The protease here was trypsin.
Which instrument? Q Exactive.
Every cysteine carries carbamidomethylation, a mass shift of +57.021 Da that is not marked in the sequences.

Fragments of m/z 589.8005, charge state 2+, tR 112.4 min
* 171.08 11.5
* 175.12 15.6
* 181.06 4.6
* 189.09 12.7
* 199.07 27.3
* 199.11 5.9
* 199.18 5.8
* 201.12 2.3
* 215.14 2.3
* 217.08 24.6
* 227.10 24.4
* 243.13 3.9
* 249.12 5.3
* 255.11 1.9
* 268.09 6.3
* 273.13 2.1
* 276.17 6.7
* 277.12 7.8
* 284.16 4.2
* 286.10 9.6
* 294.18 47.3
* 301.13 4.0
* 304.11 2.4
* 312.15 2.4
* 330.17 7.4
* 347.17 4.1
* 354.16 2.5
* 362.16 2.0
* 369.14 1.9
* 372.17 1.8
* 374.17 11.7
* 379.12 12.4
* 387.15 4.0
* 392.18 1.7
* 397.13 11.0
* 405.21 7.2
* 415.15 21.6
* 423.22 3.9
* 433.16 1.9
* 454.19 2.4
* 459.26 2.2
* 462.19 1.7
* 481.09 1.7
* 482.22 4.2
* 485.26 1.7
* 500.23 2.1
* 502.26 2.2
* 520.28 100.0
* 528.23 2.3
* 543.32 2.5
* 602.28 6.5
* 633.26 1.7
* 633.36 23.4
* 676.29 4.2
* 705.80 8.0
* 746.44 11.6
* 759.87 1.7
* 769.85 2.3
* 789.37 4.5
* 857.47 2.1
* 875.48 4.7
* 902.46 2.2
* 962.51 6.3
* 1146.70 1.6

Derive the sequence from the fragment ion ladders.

For the precursor at m/z 589.8005 in charge state 2+, the neutral mass is 1177.586 Da.

y ions in order from the C-terminus, measured from water plus a proton (19.018):
y2 294.18: +275.16 = a gap that may be F + K (this step gives no order)
y3 423.22: +129.04 = E
y4 520.28: +97.06 = P
y5 633.36: +113.08 = L/I
y6 746.44: +113.08 = L/I
y7 875.48: +129.04 = E
y8 962.51: +87.03 = S
The gap from the last y ion to the whole peptide (MH+) is 216.08, which corresponds to a gap that may be D + T, or E + S (this step gives no order)

b series, reading in from the N-terminus, initial value a proton (1.007):
b2 217.08: +216.07 = a gap that may be D + T, or E + S (this step gives no order)
b3 304.11: +87.03 = S
b4 433.16: +129.05 = E

Sequence with mass gaps: [216.07 Da]SELLPE[275.16 Da]. I and L are not distinguished.

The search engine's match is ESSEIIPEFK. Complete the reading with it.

ES weighs 216.075, for the gap of 216.07.
FK weighs 275.163, for the gap of 275.16.
The peptide's calculated mass is 1177.587 Da.

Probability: 99%
Identified fragments:
mz,ion
189.09,a2
199.07,b2-18
199.11,int. PE-28
215.14,int. EI-28
217.08,b2
227.10,int. PE
243.13,int. EI
249.12,int. EF-28
276.17,y2-18
277.12,int. EF
286.10,b3-18
294.18,y2
304.11,b3
312.15,int. SEI-18
330.17,int. SEI
374.17,int. PEF
405.21,y3-18
415.15,b4-18
423.22,y3
433.16,b4
502.26,y4-18
520.28,y4
528.23,b5-18
633.36,y5
746.44,y6
857.47,y7-18
875.48,y7
962.51,y8